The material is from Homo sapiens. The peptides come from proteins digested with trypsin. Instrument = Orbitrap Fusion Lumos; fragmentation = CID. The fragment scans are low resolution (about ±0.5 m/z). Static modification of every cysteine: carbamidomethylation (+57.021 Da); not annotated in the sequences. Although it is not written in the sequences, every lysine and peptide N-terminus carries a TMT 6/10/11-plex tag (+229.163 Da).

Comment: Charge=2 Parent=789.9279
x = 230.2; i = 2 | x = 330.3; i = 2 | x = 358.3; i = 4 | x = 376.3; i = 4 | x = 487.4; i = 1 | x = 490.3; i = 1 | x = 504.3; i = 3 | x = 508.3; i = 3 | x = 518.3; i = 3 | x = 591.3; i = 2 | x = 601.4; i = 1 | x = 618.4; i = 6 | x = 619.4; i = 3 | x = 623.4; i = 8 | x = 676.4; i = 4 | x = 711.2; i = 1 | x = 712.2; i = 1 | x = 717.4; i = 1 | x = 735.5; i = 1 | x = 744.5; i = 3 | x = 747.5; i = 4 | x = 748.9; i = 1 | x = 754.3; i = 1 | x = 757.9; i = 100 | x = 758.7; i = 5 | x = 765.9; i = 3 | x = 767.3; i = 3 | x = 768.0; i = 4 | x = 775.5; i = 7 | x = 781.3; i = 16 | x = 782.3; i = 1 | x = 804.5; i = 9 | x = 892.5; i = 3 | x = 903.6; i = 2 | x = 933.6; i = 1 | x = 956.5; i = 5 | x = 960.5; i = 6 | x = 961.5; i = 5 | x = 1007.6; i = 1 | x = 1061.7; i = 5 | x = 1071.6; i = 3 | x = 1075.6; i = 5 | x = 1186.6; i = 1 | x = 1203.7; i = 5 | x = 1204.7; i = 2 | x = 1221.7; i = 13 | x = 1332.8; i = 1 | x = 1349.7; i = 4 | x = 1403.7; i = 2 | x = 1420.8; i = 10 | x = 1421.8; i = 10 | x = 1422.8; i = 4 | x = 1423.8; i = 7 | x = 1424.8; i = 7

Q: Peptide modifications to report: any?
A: No, none to report.

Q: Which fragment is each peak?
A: 376.3: y1 +K, 504.3: y2 +Q, 618.4: y3 +N, 804.5: y4 +W, 960.5: y6 +GV, 1061.7: y7 +T, 1221.7: y8 +C, 358.3: b1 +Q, 518.3: b2 +C, 619.4: b3 +T, 676.4: b4 +G, 775.5: b5 +V, 961.5: b6 +W, 1075.6: b7 +N, 1186.6: b8-NH3, 330.3: a1, 490.3: a2, 591.3: a3, 747.5: a5, 781.3: parent-H2O^2

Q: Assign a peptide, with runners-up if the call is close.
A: QCTGVWNQK
Certainty: 99%

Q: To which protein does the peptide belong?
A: E3 ubiquitin-protein transferase RMND5A (RMND5A, Q9H871), residues 307 to 315.